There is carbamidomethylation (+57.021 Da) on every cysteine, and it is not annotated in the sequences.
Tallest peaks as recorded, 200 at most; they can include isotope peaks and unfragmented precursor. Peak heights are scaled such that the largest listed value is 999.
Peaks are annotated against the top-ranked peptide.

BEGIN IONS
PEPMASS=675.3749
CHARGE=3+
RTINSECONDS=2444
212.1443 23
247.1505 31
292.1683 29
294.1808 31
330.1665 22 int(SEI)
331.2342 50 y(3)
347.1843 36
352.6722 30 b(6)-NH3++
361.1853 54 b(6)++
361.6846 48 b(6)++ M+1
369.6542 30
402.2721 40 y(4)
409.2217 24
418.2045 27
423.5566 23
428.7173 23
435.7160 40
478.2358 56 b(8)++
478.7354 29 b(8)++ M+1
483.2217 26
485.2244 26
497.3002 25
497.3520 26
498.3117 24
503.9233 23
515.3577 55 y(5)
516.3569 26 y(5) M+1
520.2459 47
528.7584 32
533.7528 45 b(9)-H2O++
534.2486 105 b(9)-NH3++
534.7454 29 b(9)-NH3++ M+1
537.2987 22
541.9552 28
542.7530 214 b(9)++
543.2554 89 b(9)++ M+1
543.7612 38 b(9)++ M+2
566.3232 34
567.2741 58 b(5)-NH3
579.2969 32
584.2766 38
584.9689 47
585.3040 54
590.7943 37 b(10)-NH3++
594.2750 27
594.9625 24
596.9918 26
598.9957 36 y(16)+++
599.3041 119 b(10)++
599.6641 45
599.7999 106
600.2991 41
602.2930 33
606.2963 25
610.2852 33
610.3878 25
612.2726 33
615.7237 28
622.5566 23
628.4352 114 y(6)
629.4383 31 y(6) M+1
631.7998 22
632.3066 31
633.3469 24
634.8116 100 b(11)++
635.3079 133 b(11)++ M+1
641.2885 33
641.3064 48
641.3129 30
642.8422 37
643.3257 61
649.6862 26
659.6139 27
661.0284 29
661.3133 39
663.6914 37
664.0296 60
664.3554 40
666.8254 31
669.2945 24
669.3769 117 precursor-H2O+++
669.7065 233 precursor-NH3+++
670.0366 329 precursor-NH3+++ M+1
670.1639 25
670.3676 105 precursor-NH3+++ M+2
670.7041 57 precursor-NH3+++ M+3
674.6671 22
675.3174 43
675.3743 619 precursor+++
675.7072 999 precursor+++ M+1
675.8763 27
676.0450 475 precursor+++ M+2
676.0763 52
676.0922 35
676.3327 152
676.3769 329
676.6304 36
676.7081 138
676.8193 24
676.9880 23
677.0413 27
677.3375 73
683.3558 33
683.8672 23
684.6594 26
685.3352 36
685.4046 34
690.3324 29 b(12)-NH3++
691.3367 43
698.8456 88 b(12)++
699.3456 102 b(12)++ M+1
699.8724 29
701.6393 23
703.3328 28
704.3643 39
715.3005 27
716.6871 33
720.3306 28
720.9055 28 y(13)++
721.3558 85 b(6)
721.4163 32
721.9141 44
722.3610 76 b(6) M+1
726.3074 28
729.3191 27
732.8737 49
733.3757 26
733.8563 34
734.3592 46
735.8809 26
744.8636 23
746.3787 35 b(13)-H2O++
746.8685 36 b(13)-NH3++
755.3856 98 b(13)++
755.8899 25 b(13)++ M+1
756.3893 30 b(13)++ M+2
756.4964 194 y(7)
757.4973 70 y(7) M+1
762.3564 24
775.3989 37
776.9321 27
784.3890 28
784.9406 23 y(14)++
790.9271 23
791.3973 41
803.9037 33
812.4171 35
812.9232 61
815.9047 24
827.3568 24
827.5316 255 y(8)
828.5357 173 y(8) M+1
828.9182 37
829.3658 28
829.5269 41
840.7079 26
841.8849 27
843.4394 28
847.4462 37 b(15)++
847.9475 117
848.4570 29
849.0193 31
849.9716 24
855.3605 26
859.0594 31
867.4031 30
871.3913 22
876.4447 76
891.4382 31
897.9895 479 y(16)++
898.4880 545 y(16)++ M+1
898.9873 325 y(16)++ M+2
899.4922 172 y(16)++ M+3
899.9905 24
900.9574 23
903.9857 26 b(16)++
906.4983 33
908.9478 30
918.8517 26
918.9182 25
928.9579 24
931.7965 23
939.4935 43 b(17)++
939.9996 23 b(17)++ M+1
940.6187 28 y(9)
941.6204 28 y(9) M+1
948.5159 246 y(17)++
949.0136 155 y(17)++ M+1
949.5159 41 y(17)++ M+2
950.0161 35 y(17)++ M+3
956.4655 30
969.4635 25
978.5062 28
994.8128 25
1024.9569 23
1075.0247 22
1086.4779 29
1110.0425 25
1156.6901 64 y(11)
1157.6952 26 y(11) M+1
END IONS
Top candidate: KTPEQHFSEIAQIIALAK
Probability: 99%
Lower-ranked matches: none in contention
Elemental formula: C92H150N24O27; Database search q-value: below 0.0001; Protein match: 2-isopropylmalate synthase (leuA_1, A0AAC9D0J9); Residues: 108-125; Measured neutral mass: 2023.103 Da; Residues the ladder does not order: P3-E4

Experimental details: Sample species: Flavobacterium sp. F52. Protein digestion was performed with trypsin. For these measurements the instrument was Orbitrap Fusion.